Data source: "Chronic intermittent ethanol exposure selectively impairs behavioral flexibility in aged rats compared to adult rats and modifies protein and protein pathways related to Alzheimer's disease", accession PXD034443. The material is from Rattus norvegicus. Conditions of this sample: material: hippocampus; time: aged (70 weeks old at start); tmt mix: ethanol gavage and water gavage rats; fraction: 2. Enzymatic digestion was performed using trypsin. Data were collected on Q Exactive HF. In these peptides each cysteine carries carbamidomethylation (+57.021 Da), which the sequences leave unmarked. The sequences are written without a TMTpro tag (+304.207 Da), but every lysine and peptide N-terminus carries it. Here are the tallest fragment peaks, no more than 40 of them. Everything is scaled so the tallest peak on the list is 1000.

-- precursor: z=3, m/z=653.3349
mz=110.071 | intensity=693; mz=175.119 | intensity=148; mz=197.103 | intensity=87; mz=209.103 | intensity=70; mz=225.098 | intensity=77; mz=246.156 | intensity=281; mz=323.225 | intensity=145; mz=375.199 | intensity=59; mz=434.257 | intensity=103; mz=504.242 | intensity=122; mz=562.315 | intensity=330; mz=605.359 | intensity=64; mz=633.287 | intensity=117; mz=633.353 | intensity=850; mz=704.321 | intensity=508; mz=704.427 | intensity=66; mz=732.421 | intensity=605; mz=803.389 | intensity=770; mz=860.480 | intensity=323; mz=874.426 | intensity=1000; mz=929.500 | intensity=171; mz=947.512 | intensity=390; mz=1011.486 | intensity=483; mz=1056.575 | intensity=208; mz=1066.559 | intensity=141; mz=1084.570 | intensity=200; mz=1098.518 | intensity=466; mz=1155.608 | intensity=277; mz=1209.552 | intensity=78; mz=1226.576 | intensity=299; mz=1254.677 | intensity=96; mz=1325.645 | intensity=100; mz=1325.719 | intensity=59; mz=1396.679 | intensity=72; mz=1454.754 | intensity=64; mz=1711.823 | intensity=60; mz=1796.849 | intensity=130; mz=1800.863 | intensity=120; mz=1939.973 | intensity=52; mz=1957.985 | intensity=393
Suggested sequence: EQAVQSHAVAEEEAR - 0.99
Modified residues: only the fixed ones
Molecular formula: C75[13C]7H133N23[15N]2O30
Error: +0.2 ppm
Bonds covered: 14 of 14
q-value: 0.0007
Protein match: MICOS complex subunit Mic60 (Immt, Q3KR86)
Protein positions: 502-516
Neutral mass: 1956.983 Da
Residues whose order the peaks leave open: none
Fragment matches:
m/z 110.071: imm. H
m/z 175.119: y1
m/z 197.103: SH-CO internal
m/z 209.103: HA internal
m/z 225.098: SH internal
m/z 246.156: y2
m/z 375.199: y3
m/z 434.257: b1
m/z 504.242: y4
m/z 562.315: b2
m/z 605.359: a3
m/z 633.287: y5
m/z 633.353: b3
m/z 704.321: y6
m/z 704.427: a4
m/z 732.421: b4
m/z 803.389: y7
m/z 860.480: b5
m/z 874.426: y8
m/z 929.500: b6-H2O
m/z 947.512: b6
m/z 1011.486: y9
m/z 1056.575: a7
m/z 1066.559: b7-H2O
m/z 1084.570: b7
m/z 1098.518: y10
m/z 1155.608: b8
m/z 1209.552: y11-NH3
m/z 1226.576: y11
m/z 1254.677: b9
m/z 1325.645: y12
m/z 1325.719: b10
m/z 1396.679: y13
m/z 1454.754: b11
m/z 1957.985: precursor